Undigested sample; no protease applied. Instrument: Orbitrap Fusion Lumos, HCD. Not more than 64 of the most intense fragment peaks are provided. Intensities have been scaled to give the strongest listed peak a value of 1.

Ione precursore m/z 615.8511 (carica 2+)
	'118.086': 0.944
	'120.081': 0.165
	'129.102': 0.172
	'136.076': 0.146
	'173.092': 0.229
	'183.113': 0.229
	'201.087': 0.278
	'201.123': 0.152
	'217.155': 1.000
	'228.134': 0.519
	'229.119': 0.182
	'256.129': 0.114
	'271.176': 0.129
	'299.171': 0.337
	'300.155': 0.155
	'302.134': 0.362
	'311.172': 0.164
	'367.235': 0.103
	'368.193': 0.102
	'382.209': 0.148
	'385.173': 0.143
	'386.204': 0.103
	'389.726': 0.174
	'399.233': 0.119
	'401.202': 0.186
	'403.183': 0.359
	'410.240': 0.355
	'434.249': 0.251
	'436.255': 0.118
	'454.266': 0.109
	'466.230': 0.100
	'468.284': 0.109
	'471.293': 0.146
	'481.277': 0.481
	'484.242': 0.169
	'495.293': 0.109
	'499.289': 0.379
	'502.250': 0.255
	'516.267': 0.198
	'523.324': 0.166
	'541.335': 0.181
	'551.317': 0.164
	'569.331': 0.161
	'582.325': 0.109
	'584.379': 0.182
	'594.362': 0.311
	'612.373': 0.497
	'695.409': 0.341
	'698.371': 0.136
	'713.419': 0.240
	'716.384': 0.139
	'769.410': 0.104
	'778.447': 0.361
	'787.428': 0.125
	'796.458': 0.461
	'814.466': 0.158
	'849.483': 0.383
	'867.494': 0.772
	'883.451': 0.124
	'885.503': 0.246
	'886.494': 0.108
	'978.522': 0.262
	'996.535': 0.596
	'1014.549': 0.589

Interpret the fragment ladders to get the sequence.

Neutral mass 1229.688 Da (precursor m/z 615.8511, 2+).

b ions read from the N-terminal end; the starting point is a proton (1.007):
b? 228.134: +227.127 = a gap that may be A + R, or L/I + N, or Q + V (this step gives no order)
b? 299.171: +71.037 = A
b? 386.204: +87.033 = S
b? 499.289: +113.085 = L/I
b? 612.373: +113.084 = L/I
b? 713.419: +101.046 = T
b? 814.466: +101.047 = T
b? 885.503: +71.037 = A
b? 1014.549: +129.046 = E
Whole peptide (MH+, less water) minus the last b ion: 198.14 = perhaps V + V

Putting the steps together: {227.127}ASLLTTAE{198.14}. This is not a full sequence. L is written for L/I.

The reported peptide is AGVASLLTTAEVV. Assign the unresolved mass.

AGV weighs 227.127, for the gap of 227.127.
VV weighs 198.137, for the gap of 198.14.
Total: 1229.687 Da calculated, 1229.688 Da from the precursor.

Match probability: 99%
Fragment matches: {"y1 +V": 118.09, "y2 +V": 217.16, "b3 +AGV": 228.13, "b4 +A": 299.17, "b5 +S": 386.20, "b6 +L": 499.29, "b7 +L": 612.37, "b8 +T": 713.42, "b9 +T": 814.47, "b10 +A": 885.50, "b11 +E": 1014.55, "b5-H2O": 368.19, "b6-H2O": 481.28, "b7-H2O": 594.36, "b8-H2O": 695.41, "b9-H2O": 796.46, "b10-H2O": 867.49, "b11-H2O": 996.54, "a4": 271.18, "a6": 471.29, "a7": 584.38, "internal TA": 173.09, "internal SL-H2O": 183.11, "internal AE": 201.09, "internal SL": 201.12, "internal EV": 229.12, "internal AEV": 300.16, "internal TAE": 302.13, "internal TAEV": 401.20, "internal TTAE": 403.18}